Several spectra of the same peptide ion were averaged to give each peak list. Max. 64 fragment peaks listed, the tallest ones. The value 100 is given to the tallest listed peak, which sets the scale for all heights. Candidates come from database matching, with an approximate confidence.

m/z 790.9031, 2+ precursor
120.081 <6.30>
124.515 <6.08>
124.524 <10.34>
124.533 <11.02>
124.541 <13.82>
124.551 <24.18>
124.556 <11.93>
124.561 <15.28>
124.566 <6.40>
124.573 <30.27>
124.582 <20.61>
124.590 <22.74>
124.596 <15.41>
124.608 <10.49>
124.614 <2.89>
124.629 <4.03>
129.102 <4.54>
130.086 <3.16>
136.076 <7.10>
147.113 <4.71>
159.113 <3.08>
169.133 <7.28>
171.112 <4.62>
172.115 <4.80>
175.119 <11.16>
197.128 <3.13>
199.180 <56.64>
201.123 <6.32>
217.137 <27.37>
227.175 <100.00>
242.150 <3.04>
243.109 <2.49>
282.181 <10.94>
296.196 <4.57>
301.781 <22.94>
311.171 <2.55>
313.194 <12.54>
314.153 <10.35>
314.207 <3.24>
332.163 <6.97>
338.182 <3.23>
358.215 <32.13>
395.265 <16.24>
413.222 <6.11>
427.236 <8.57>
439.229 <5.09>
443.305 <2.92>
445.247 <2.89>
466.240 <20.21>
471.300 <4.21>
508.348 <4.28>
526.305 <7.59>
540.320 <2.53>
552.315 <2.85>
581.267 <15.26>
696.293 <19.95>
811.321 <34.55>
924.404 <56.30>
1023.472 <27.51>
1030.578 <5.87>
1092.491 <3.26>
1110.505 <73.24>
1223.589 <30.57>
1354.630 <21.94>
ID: LLMLSVLDDDQYR, confident, 99%
PTMs: none
Formula: C69H113N17O23S
Matched intensity: 58%
Bonds covered: 11 of 12
Taxon: Escherichia coli
Residues the ladder does not order: none
Identified fragments:
120.081 <6.30> = none
124.515 <6.08> = none
124.524 <10.34> = none
124.533 <11.02> = none
124.541 <13.82> = none
124.551 <24.18> = none
124.556 <11.93> = none
124.561 <15.28> = none
124.566 <6.40> = none
124.573 <30.27> = none
124.582 <20.61> = none
124.590 <22.74> = none
124.596 <15.41> = none
124.608 <10.49> = none
124.614 <2.89> = none
124.629 <4.03> = none
129.102 <4.54> = none
130.086 <3.16> = none
136.076 <7.10> = imm(Y)
147.113 <4.71> = none
159.113 <3.08> = none
169.133 <7.28> = none
171.112 <4.62> = none
172.115 <4.80> = none
175.119 <11.16> = y1
197.128 <3.13> = none
199.180 <56.64> = a2
201.123 <6.32> = int. LS
217.137 <27.37> = none
227.175 <100.00> = b2
242.150 <3.04> = none
243.109 <2.49> = none
282.181 <10.94> = none
296.196 <4.57> = none
301.781 <22.94> = none
311.171 <2.55> = none
313.194 <12.54> = none
314.153 <10.35> = int. MLS-18
314.207 <3.24> = none
332.163 <6.97> = int. MLS
338.182 <3.23> = y2
358.215 <32.13> = b3
395.265 <16.24> = none
413.222 <6.11> = none
427.236 <8.57> = none
439.229 <5.09> = none
443.305 <2.92> = a4
445.247 <2.89> = int. LMLS
466.240 <20.21> = y3
471.300 <4.21> = b4
508.348 <4.28> = none
526.305 <7.59> = none
540.320 <2.53> = b5-18
552.315 <2.85> = none
581.267 <15.26> = y4
696.293 <19.95> = y5
811.321 <34.55> = y6
924.404 <56.30> = y7
1023.472 <27.51> = y8
1030.578 <5.87> = none
1092.491 <3.26> = y9-18
1110.505 <73.24> = y9
1223.589 <30.57> = y10
1354.630 <21.94> = y11

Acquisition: The biological material was derived from Escherichia coli. Fragmentation was done with HCD.